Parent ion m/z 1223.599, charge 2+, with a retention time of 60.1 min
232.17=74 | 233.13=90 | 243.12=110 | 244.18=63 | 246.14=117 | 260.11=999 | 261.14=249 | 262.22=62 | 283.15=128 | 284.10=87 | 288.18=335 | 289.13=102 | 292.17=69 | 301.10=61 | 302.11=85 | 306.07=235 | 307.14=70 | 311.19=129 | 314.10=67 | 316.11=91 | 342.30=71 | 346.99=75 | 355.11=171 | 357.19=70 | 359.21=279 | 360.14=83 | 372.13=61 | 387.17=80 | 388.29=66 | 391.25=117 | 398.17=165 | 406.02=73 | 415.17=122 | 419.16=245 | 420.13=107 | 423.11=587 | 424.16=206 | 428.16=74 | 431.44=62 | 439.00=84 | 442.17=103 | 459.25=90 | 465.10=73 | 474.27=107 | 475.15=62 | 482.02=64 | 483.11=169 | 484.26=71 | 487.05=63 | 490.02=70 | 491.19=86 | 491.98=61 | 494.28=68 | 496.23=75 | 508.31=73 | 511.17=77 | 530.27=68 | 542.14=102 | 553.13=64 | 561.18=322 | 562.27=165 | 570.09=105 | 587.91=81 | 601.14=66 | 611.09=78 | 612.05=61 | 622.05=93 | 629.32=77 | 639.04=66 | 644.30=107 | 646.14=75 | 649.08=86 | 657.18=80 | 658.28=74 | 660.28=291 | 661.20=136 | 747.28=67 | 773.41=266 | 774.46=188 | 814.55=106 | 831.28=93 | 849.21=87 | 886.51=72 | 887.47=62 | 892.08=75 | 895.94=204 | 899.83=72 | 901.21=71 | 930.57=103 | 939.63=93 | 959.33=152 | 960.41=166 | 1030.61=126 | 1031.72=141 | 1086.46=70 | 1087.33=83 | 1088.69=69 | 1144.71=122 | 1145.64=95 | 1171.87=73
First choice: MQYFSPEQQYNAWIVSDLVK
Probability correct: 0.99
Share of listed intensity explained: 38% | Bonds covered: 13 of 19 | Protein: Uncharacterized protein YfmB (yfmB, O34626) | Position in protein: 1-20 | Species: Bacillus subtilis | Measured neutral mass: 2445.183 Da
Identified fragments: y2 at 246.14, y3 at 359.21, y4 at 474.27, y5 at 561.18, y6 at 660.28, y7 at 773.41, y8 at 959.33, y9 at 1030.61, y10 at 1144.71, b2 at 260.11, b3 at 423.11, b4 at 570.09, b5 at 657.18, b2-NH3 at 243.12, b3-NH3 at 406.02, b4-NH3 at 553.13, a2 at 232.17, a4 at 542.14, a5 at 629.32, y3 13C at 360.14, b3 13C at 424.16, y6 13C at 661.20, y10 13C at 1145.64

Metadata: Biological source: Bacillus subtilis subsp. subtilis NCIB 3610 = ATCC 6051 = DSM 10. Sample conditions: strain: NCIB 3610; material: pellicle biofilm cells; time: 28 h. Peptides were generated by digestion with trypsin. Tandem mass spectra were obtained by HCD. The fragment scans are low resolution (about ±0.5 m/z).